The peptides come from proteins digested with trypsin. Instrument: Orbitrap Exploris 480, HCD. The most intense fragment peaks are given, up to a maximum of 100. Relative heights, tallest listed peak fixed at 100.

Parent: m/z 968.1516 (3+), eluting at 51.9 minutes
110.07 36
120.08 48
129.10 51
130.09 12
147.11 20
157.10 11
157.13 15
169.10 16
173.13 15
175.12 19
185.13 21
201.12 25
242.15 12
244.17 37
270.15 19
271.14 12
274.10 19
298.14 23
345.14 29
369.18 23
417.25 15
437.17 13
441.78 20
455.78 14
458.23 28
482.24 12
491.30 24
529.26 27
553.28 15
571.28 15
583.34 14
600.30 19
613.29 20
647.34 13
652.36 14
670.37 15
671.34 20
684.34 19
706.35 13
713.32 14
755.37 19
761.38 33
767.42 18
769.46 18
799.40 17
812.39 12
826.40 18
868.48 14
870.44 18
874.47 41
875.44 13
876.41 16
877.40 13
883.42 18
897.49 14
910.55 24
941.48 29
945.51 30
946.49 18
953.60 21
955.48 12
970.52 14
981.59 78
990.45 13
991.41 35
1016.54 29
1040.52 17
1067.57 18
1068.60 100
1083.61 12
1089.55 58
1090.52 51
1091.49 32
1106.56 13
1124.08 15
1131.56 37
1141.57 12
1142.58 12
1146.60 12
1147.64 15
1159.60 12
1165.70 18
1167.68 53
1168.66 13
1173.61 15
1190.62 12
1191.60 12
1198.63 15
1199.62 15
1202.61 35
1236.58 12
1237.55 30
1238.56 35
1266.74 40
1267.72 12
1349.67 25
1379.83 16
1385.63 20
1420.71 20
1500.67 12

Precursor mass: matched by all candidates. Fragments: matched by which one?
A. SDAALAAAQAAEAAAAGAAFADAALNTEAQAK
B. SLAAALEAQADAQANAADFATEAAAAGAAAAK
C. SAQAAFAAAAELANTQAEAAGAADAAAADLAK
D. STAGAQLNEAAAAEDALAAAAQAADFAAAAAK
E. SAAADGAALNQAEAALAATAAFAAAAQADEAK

Candidate A, SDAALAAAQAAEAAAAGAAFADAALNTEAQAK. In terms of matched b and y ions, the counts are 21 for A, 2 for B, 1 for C, 2 for D and 1 for E.

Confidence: 0.99
Peak labels:
120.08 → imm(F)
129.10 → y(1)-H2O
130.09 → y(1)-NH3
147.11 → y(1)
201.12 → y(2)-NH3
271.14 → internal AAQ
274.10 → b(3)
345.14 → b(4)
417.25 → y(4)
458.23 → b(5)
529.26 → b(6)
600.30 → b(7)
647.34 → y(6)
671.34 → b(8)
761.38 → y(7)
799.40 → b(9)
870.44 → b(10)
874.47 → y(8)
941.48 → b(11)
945.51 → y(9)
1016.54 → y(10)
1131.56 → y(11)
1141.57 → b(13)
1202.61 → y(12)
1349.67 → y(13)
1420.71 → y(14)
Apparently also in the isolation window: TAGVDLLVVPQVIDLVER, charge 2, m/z 968.56; its peaks: y(1) 175.12, b(7) 670.37, y(10) 1167.68, y(11) 1266.74, y(12) 1379.83